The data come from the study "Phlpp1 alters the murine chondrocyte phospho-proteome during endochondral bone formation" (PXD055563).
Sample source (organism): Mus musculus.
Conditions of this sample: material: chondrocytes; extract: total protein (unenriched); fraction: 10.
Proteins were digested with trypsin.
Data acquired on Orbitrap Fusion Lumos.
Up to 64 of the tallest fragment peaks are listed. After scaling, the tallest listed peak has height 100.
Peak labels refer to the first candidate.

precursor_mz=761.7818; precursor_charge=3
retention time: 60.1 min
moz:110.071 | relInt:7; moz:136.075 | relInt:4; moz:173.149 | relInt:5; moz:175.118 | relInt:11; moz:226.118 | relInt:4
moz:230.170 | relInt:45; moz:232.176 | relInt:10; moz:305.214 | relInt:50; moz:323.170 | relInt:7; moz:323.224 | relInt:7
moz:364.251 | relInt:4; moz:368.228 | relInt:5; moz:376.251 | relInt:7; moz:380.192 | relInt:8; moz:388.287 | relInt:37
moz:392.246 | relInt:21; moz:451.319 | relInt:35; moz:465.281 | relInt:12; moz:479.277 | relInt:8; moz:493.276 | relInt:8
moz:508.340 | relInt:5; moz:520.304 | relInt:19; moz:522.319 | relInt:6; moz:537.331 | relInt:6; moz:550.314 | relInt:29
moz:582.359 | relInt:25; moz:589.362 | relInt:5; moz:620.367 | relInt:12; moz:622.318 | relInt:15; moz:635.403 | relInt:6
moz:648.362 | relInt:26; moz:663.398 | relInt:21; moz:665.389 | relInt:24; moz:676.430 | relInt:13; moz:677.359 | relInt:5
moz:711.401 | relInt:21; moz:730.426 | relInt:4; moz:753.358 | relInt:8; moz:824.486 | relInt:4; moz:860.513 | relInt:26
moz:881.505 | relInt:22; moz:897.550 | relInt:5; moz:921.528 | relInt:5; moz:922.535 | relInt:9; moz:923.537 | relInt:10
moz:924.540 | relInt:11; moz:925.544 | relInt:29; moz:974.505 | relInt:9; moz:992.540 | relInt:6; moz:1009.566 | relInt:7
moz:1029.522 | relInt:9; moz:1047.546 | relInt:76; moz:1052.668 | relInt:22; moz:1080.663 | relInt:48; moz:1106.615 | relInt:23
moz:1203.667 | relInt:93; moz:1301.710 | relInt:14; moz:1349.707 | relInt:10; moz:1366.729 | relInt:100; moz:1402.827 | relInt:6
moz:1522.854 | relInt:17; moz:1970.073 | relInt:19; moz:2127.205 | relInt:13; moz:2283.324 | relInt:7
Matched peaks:
y1 +K(+304.21) 451.319
y2 +M 582.359
y3 +E 711.401
y4 +I 824.486
y5 +G 881.505
y6 +Q 1009.566
y7 +P 1106.615
y8 +P 1203.667
b1 +(+304.21)-S 392.246
b2 +Q 520.304
b3 +Q 648.362
b4 +K(+304.21) 1080.663
b5^2 +P 589.362
b7 +PQ 1402.827
b8^2 +G 730.426
y6-NH3 992.540
a1 364.251
a3 620.367
a4 1052.668
prec 2283.324
int. PPQ 323.170
int. PPQG 380.192
int. PPQGI 493.276
int. PPQGIE 622.318
cleaved tag 305.214
Putative peptide: (+304.21)-SQQK(+304.21)PPQGIEMK(+304.21) [secure]
Calculated monoisotopic mass: 2282.3238 Da; Explained intensity: 44%; Protein: Phosphoacetylglucosamine mutase (Pgm3, Q9CYR6); Observed mass: 2282.324 Da